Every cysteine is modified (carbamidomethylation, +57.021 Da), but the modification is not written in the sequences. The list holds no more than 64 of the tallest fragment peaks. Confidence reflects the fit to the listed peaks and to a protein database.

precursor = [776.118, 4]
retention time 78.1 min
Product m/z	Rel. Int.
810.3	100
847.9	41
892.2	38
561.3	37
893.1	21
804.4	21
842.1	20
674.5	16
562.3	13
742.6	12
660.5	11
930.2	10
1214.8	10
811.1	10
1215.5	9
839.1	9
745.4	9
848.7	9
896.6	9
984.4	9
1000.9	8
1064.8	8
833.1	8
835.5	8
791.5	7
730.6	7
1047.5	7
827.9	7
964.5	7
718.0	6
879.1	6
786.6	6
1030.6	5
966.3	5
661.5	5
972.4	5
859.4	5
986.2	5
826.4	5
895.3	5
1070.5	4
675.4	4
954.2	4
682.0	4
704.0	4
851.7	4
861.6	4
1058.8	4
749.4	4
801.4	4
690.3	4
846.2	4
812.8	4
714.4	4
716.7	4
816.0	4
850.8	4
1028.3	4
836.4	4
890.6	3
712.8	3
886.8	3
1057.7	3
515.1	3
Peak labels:
561.3: y5
674.5: y6
745.4: y7
859.4: y8
660.5: y12++
833.1: y22+++
835.5: b14++
892.2: b15++
984.4: b17++
1214.8: b21++
810.3: b21+++
847.9: b22+++
804.4: y21+++ or b21-H2O+++
562.3: y5 M+1
675.4: y6 M+1
Peptide call: WSHPPSCIKTDCLSLPSFENAIPMGEK
Reliability: high
Modifications: only the fixed ones | Molecular formula: C136H209N35O42S3 | Calculated mass: 3100.4456 Da | Intensity explained: 52% | Cleavages seen: 8 of 26 | Organism: Homo sapiens | Stretches of unproven order: W1-P5, S6-S14, P16-S17, F18-E19, P23-K27

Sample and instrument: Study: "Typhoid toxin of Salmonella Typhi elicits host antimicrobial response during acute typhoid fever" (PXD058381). This one is from Homo sapiens. Proteolysis: trypsin. Instrument and fragmentation method: LTQ Orbitrap Elite, CID. The fragment scans are low resolution (about ±0.5 m/z).